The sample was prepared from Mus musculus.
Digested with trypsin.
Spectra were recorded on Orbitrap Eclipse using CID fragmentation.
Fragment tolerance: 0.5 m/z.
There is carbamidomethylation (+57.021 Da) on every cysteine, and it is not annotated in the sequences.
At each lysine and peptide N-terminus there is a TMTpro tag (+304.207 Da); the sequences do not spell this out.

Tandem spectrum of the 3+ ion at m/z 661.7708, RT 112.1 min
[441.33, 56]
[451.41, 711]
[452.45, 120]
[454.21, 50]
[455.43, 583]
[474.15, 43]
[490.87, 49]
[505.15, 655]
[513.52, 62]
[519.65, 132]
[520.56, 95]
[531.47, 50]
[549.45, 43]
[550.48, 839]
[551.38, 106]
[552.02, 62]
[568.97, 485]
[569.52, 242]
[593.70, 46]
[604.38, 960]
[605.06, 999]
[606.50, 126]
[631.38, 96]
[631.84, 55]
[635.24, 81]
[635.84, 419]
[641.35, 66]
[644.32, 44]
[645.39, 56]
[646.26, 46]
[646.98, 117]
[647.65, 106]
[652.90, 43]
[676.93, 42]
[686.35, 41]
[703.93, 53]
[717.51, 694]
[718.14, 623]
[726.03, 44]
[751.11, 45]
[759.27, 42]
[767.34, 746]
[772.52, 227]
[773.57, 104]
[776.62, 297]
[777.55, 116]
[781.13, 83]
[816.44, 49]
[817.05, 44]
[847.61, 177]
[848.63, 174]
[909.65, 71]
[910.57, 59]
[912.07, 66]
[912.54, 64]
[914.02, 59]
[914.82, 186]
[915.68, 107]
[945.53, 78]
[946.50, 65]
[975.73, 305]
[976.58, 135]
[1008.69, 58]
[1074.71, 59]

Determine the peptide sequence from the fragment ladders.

Since the precursor at m/z 661.7708 has charge 3+, its neutral mass is 1982.291 Da.

y ladder as read from the C-terminus, with water plus a proton (19.018) as the base:
y1 451.41: +432.39 = K(+304.21)
y2 550.48: +99.07 = V
y4 776.62: +226.14 = a mass that would fit E + P, or L/I + L/I
y5 847.61: +70.99 = A
y6 975.73: +128.12 = Q
y7 1074.71: +98.98 = V
What is left from the last y ion to MH+: 908.59 = a gap (residues unknown)

The b ladder begins at 1.007 (a proton) and is read from the N-terminus:
b2 531.47: +530.46 = a mass that would fit E + P, or L/I + L/I, after taking off the terminal +304.21
b4 772.52: +241.05 = a mass that would fit L/I + Q
b5 909.65: +137.13 = H
b6 1008.69: +99.04 = V

Partial sequence: [530.46][241.05]HVQA[226.14]VK.

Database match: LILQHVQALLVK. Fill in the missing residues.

- (+304.21)-LI: calculated 530.375, observed 530.46
- LQ: calculated 241.143, observed 241.05
- LL: calculated 226.168, observed 226.14
Total: 1982.290 Da calculated, 1982.291 Da from the precursor.

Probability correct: 0.99
Ions assigned: y1+ = 451.41, y1+ 13C = 452.45, b5++ = 455.43, b6++ = 505.15, b2-H2O+ = 513.52, b2+ = 531.47, y2+ = 550.48, y2+ 13C = 551.38, b7++ = 568.97, b8++ = 604.38, y8++ = 606.50, b10++ = 717.51, b11++ = 767.34, b4+ = 772.52, b4+ 13C = 773.57, y4+ = 776.62, y4+ 13C = 777.55, y5+ = 847.61, b5+ = 909.65, y6+ = 975.73, y6+ 13C = 976.58, b6+ = 1008.69, y7+ = 1074.71